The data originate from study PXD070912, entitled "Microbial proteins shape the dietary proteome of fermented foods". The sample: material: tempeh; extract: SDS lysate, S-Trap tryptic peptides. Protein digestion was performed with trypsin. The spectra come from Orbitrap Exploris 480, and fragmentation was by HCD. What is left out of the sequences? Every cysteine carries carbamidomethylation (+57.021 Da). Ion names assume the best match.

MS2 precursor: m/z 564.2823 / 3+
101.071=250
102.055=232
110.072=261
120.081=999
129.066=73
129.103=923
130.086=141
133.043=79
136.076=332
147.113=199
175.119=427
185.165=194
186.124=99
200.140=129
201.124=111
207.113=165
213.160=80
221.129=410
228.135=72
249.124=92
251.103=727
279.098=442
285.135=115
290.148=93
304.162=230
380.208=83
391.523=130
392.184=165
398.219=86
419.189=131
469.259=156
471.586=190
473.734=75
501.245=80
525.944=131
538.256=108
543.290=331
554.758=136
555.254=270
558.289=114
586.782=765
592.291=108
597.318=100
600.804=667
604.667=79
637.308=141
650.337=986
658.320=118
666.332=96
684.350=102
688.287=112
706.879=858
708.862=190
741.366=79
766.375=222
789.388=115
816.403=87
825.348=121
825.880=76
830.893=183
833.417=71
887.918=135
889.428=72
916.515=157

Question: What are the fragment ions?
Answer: 175.119 -> y1 +R | 290.148 -> y2 +D | 419.189 -> y3 +E | 688.287 -> y6 +PGD | 543.290 -> y9²⁺ +KLR | 600.804 -> y10²⁺ +D | 650.337 -> y11²⁺ +V | 706.879 -> y12²⁺ +L | 471.586 -> y12³⁺ | 525.944 -> y13³⁺ +Y | 279.098 -> b2 +DY | 392.184 -> b3 +L | 592.291 -> y10-NH3²⁺ | 251.103 -> a2 | 102.055 -> immonium E | 136.076 -> immonium Y

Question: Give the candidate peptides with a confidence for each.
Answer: DYLVDKLRPGDEDR
Confidence: fairly confident, 90%